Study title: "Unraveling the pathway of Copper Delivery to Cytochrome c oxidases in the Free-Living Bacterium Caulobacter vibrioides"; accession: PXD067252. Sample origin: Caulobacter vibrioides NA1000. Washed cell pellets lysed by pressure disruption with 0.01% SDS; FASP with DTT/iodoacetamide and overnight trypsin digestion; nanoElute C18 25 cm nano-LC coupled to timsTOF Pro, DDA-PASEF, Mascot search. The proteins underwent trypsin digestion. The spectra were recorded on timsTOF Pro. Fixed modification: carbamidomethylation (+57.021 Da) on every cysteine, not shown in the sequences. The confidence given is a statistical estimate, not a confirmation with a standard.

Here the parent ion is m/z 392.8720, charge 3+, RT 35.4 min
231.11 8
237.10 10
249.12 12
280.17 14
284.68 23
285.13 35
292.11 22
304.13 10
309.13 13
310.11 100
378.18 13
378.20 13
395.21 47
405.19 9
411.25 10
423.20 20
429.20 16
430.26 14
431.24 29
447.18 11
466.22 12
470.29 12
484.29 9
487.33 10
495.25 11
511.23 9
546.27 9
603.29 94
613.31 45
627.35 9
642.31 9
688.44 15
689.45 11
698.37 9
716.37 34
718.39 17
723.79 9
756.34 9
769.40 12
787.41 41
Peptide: LEFAIGDHFK [almost certain, 99%]
Mods: none
Calculated mass: 1175.5975 Da
Error: -2.8 ppm
Matched intensity: 43%
Source protein: 5-hydroxyisourate hydrolase (CC_2620, Q9A545)
Species: Caulobacter vibrioides
Neutral mass: 1175.594 Da
Interpreted peaks: int GDH (310.11); int IGDH (423.20); y3 (431.24); y4 (546.27); y5 (603.29); y6-H2O (698.37); y6 (716.37); y7-H2O (769.40); y7 (787.41)